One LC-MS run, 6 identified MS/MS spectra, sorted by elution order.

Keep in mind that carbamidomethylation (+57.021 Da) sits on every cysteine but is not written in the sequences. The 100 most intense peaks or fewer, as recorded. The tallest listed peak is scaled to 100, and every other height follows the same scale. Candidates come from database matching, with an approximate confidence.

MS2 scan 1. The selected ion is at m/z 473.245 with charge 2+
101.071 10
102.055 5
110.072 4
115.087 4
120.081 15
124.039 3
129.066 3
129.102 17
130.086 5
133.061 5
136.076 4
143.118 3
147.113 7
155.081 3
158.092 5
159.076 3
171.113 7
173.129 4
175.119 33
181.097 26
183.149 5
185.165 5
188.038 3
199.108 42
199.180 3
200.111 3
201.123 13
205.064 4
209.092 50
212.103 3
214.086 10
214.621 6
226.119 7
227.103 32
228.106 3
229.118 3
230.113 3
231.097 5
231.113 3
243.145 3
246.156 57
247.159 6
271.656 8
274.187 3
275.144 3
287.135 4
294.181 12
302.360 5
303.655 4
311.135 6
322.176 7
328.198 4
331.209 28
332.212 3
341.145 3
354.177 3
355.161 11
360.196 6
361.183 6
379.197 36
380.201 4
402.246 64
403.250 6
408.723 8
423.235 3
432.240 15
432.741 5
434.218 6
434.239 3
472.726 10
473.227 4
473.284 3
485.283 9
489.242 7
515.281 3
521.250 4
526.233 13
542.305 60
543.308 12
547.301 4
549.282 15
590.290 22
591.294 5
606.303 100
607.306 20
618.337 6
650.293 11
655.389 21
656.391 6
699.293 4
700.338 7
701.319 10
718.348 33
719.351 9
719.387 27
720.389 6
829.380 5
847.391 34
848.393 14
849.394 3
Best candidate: EPIGM(+15.99)AGVR (prob. 0.99)
Fragment matches:
int AG-CO	101.071
a1	102.055
int AG	129.066
int IG-CO	143.118
y1-NH3	158.092
int IG	171.113
y1	175.119
a2	199.108
a2 M+1	200.111
int GM(+15.99)	205.064
b2-H2O	209.092
b2	227.103
b2 M+1	228.106
y5-CH4SO(2+)	243.145
y6-CH4SO(2+)	271.656
y2	274.187
y5(2+)	275.144
y6(2+)	303.655
b3-H2O	322.176
y7-CH4SO(2+)	328.198
y3	331.209
y3 M+1	332.212
y7(2+)	360.196
b4-H2O	379.197
b4-H2O M+1	380.201
y4	402.246
y4 M+1	403.250
y8(2+)	408.723
y5-CH4SO	485.283
b5-H2O	526.233
y6-CH4SO	542.305
y6-CH4SO M+1	543.308
y5	549.282
y6	606.303
y6 M+1	607.306
y7-CH4SO	655.389
y7-CH4SO M+1	656.391
y7	719.387
y7 M+1	720.389

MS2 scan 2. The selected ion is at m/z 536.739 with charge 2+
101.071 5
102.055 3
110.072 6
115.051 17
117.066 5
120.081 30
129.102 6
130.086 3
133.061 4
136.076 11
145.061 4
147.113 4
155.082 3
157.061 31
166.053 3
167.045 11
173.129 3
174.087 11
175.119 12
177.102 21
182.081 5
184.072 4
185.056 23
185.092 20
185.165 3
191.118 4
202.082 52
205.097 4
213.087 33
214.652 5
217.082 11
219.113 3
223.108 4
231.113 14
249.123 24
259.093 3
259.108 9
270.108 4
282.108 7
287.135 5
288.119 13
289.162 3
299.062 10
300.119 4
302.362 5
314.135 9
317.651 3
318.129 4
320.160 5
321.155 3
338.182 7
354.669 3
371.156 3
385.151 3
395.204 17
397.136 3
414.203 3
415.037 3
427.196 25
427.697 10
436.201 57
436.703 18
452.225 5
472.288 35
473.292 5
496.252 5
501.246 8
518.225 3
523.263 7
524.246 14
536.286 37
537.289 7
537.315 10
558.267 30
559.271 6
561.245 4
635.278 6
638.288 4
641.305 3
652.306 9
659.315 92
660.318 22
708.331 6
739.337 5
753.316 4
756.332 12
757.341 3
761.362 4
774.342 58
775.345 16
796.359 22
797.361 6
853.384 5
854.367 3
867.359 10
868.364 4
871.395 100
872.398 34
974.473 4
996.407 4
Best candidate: EFGSQEGYR (prob. 0.98)
Fragment matches:
Q immonium	101.071
a1	102.055
F immonium	120.081
Y immonium	136.076
y1	175.119
a2	249.123
b2-H2O	259.108
y5-H2O(2+)	317.651
y2-NH3	321.155
y2	338.182
y3	395.204
y4	524.246
y5-NH3	635.278
y5	652.306
y6	739.337
y7	796.359
y7 M+1	797.361

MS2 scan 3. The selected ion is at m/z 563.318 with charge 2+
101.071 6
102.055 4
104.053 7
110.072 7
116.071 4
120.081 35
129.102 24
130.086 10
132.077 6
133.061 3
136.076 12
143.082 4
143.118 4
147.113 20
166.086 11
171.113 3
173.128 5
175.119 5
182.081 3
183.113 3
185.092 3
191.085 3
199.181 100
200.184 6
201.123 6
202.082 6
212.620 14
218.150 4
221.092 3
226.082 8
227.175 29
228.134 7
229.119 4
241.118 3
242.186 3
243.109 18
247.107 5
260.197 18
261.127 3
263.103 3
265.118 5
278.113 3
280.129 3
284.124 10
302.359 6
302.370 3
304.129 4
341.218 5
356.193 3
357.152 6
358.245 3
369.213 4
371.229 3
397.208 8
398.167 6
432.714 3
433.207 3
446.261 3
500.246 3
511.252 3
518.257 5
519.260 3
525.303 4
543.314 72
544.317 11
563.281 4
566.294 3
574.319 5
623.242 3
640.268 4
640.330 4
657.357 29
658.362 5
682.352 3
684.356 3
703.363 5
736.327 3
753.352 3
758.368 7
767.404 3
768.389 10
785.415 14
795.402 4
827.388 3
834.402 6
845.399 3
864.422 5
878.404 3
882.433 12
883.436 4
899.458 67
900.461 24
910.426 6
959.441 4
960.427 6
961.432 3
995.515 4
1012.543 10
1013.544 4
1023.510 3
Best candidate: LNQINPEVAK (prob. 0.98)
Fragment matches:
Q immonium	101.071
E immonium	102.055
y1-H2O	129.102
y1-NH3	130.086
y1	147.113
y2-NH3	201.123
y2	218.150
b2	228.134
b3	356.193
int PEVA	397.208
y4	446.261
y5-H2O	525.303
y5	543.314
y5 M+1	544.317
b5-NH3	566.294
y6-NH3	640.330
y6	657.357
y6 M+1	658.362
y9-NH3	995.515
y9	1012.543
y9 M+1	1013.544

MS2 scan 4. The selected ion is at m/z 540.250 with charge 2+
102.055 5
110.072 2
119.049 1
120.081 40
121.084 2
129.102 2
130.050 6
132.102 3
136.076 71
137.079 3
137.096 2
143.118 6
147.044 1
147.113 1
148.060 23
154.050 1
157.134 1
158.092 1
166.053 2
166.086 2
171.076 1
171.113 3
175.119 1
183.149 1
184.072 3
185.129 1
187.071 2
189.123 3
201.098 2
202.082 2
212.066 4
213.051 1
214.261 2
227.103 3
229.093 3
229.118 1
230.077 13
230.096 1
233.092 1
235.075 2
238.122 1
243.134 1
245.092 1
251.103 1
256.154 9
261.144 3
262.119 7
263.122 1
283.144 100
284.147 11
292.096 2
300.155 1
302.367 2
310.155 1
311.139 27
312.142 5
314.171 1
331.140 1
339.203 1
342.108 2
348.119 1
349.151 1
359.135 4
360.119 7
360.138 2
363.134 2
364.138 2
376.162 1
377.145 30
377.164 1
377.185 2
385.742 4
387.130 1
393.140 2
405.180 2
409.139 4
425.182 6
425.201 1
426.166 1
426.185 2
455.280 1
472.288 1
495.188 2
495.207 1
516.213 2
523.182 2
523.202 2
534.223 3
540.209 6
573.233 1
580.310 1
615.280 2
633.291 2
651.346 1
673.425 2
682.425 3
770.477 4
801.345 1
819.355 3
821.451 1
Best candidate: SM(+15.99)GIEVEGLE (prob. 0.90)
Fragment matches:
E immonium	102.055
y1-H2O	130.050
y1	148.060
b2-CH4SO	171.076
b2	235.075
y2-H2O	243.134
y2	261.144
b3	292.096
y3-H2O	300.155
a4	377.185
b4	405.180
b5-H2O	516.213
b5	534.223
b6-H2O	615.280
b6	633.291
b8-H2O	801.345
b8	819.355

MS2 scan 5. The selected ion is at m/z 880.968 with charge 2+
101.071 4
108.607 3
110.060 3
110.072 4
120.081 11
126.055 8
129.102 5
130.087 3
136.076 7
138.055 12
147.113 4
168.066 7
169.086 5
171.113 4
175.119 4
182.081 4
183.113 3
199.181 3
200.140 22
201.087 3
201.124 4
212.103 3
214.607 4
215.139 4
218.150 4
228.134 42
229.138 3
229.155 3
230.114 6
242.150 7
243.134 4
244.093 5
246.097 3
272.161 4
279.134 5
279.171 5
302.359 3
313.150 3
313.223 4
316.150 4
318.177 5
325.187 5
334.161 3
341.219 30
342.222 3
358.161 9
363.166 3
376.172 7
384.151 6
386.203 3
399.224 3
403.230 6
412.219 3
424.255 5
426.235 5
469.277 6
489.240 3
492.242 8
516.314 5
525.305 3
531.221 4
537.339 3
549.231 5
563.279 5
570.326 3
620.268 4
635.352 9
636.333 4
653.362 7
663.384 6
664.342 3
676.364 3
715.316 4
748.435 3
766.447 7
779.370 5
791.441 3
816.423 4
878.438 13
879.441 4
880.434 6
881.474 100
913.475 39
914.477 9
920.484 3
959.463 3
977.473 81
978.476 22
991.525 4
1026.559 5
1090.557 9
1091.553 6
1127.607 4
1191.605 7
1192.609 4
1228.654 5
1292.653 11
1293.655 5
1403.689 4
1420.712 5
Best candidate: NLLQTTIPGM(+15.99)LAGSNSK (prob. 0.99)
Fragment matches:
Q immonium	101.071
y1-H2O	129.102
y1-NH3	130.087
y1	147.113
a2	200.140
int QT-H2O	212.103
int TI	215.139
b2	228.134
b2 M+1	229.138
int QT	230.114
int LQ	242.150
a3	313.223
b3	341.219
b3 M+1	342.222
b4	469.277
y10(2+)	489.240
y5	492.242
y6	563.279
b5	570.326
b6-H2O	653.362
y7	676.364
b7-H2O	766.447
y9-CH4SO	816.423
y10-CH4SO	913.475
y10-CH4SO M+1	914.477
y10-H2O	959.463
y10	977.473
y10 M+1	978.476
y11-CH4SO	1026.559
y11	1090.557
y11 M+1	1091.553
y12-CH4SO	1127.607
y12	1191.605
y12 M+1	1192.609
y13-CH4SO	1228.654
y13	1292.653
y13 M+1	1293.655
y14-NH3	1403.689
y14	1420.712

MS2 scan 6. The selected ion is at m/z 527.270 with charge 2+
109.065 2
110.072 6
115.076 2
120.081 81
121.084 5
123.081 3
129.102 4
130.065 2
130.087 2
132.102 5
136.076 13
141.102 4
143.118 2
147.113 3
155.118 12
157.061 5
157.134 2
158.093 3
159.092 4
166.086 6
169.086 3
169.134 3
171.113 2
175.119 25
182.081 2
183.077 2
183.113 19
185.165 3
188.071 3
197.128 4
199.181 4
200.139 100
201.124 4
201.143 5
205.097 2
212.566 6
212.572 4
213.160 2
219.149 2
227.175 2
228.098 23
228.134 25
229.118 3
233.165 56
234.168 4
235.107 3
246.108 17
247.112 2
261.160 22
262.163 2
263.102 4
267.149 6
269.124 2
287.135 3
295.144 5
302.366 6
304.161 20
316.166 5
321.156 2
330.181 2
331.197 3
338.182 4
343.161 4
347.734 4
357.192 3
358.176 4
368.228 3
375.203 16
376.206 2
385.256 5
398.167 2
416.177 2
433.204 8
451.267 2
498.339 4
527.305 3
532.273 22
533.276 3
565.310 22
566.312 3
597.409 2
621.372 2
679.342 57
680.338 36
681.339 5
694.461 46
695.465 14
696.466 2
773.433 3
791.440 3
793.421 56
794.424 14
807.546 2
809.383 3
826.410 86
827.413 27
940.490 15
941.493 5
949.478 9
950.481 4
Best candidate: NLFFVEER (prob. 0.99)
Fragment matches:
F immonium	120.081
F immonium M+1	121.084
y1-NH3	158.093
y1	175.119
a2	200.139
int VE-CO	201.124
a2 M+1	201.143
b2	228.134
int VE	229.118
int LF-CO	233.165
int LF-CO M+1	234.168
int LF	261.160
int LF M+1	262.163
int FF-CO	267.149
y2-NH3	287.135
int FF	295.144
y2	304.161
b3-H2O	357.192
b3-NH3	358.176
b3	375.203
b3 M+1	376.206
y3-NH3	416.177
y3	433.204
y4	532.273
y4 M+1	533.276
y5	679.342
y6-NH3	809.383
y6	826.410
y6 M+1	827.413
Probably mixed in: SSALPVLPLR/2 at m/z 526.83, with b3 246.108, y3 385.256, y4 498.339, y5 597.409, y6 694.461, y7 807.546

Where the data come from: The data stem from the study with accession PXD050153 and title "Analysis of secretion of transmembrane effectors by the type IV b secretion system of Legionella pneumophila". The origin of the sample is Legionella pneumophila. Digested with trypsin. Spectra were acquired by HCD fragmentation; the instrument was Q Exactive.